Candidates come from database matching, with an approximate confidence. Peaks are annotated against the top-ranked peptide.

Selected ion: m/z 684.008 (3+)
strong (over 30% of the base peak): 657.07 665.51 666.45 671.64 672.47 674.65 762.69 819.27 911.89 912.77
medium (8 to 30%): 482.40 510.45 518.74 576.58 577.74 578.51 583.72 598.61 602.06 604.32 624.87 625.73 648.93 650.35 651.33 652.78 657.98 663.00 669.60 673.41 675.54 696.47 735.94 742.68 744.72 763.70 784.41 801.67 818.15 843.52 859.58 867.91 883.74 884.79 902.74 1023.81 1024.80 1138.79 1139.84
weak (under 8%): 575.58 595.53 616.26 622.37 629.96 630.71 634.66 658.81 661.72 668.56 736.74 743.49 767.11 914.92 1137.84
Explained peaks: y4 at 482.40, y9(2+) at 576.58, y5 at 595.53, y10(2+) at 624.87, b6 at 674.65, b6+i at 675.54, y6 at 696.47, y12(2+) at 762.69, y13(2+) at 819.27, y7 at 859.58, y14(2+) at 883.74
Sequences that fit:
1. QGVELM[Oxidation]QPEYYTIGHLR (0.99)
Mods: oxidation on M6
Chemical formula: C91H140N24O28S
Theoretical neutral mass: 2048.9990 Da
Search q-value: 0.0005
Order not fixed by the main ion series: Q1-V3, E9-Y10, G14-R17

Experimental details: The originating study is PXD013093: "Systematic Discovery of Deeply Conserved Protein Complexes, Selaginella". The sample was taken from Selaginella moellendorffii. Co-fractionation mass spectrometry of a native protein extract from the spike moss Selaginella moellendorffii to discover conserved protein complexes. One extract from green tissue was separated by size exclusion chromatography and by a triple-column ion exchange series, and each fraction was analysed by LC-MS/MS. Experimental condition: run type: fraction series; material: green tissue; extract: native protein extract, size exclusion chromatography; fraction: SEC fraction 06. The digestion used trypsin. The instrument in this experiment was Orbitrap Fusion Lumos. MS2 resolution: low (0.5 m/z tolerance).